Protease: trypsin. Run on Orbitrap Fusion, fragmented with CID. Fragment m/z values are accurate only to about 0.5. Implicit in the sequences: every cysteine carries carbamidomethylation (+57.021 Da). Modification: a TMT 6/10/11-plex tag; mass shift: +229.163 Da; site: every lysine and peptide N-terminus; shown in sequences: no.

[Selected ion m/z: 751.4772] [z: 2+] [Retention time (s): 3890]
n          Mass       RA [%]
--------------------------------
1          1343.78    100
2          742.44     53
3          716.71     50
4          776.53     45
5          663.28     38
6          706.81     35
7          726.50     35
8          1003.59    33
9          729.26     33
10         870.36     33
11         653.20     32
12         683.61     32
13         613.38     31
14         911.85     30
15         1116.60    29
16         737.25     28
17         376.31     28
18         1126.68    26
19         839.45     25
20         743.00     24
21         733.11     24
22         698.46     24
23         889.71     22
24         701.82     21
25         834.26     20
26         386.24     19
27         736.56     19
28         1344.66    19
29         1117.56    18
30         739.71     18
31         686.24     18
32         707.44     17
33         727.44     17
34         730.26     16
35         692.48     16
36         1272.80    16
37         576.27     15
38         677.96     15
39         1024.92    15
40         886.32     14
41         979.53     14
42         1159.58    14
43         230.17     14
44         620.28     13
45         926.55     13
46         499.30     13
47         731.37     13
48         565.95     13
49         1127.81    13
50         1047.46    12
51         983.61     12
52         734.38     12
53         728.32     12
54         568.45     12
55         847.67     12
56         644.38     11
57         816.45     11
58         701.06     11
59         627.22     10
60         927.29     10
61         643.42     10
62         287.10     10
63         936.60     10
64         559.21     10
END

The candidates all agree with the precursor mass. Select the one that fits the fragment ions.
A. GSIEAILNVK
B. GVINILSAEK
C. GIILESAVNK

The peptide is GVINILSAEK (B). The counts of b and y ions that match are 4 for A, 16 for B and 3 for C.

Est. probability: 99%
Interpreted peaks:
mz,ion
376.31,y1
576.27,y3
663.28,y4
776.53,y5
889.71,y6
1003.59,y7
1116.60,y8
287.10,b1
386.24,b2
499.30,b3
613.38,b4
726.50,b5
839.45,b6
926.55,b7
1126.68,b9
979.53,b8-H2O
698.46,a5
742.44,parent-H2O++
727.44,b5 isotope
1117.56,y8 isotope
1127.81,b9 isotope